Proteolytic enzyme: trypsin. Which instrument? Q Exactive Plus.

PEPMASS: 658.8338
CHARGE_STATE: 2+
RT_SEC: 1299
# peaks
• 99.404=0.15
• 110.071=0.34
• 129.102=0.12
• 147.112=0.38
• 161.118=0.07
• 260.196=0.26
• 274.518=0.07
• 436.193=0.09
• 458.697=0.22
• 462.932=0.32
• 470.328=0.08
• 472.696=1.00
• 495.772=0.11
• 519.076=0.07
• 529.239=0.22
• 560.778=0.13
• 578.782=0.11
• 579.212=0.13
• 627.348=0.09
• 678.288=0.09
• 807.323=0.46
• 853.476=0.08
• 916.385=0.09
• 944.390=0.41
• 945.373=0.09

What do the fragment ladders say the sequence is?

In neutral form, the 2+ precursor at m/z 658.8338 has a mass of 1315.653 Da.

For the y series, read from the C-terminus and start from water plus a proton (19.018):
y1 147.112: +128.094 = K
y2 260.196: +113.084 = L/I
y(n) 853.476: +593.280 = residues not identified by this step
Intact peptide (MH+) less the final y ion: 463.18 = residues not identified by this step

Take a proton (1.007) as the start and read the b series from the N-terminus:
b(n) 579.212: +578.205 = residues not identified by this step
b(n) 678.288: +99.076 = V
b(n) 807.323: +129.035 = E
b(n) 944.390: +137.067 = H
Step from the final b ion to the whole peptide (MH+ - H2O): 354.26 = residues not identified by this step

b 579.212 plus y 853.476 differs from the neutral mass plus two protons by 115.02 = D
b 944.390 plus y 260.196 differs from the neutral mass plus two protons by 113.08 = L/I

That gives (463.18 Da)DVEHLLK; these steps do not settle the rest. I and L are not distinguished.

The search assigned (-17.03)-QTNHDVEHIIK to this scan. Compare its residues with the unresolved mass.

Gap 463.18 -> (-17.03)-QTNH (463.182)
Whole peptide: calculated 1315.652 Da, measured 1315.653.

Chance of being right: 99%
Peak identities:
mz,ion
472.70,b8++
807.32,b7
944.39,b8
147.11,y1
110.07,imm(H)
260.20,y2
529.24,b9++
579.21,b5
129.10,y1-H2O
495.77,y8++
678.29,b6
916.39,a8
853.48,y7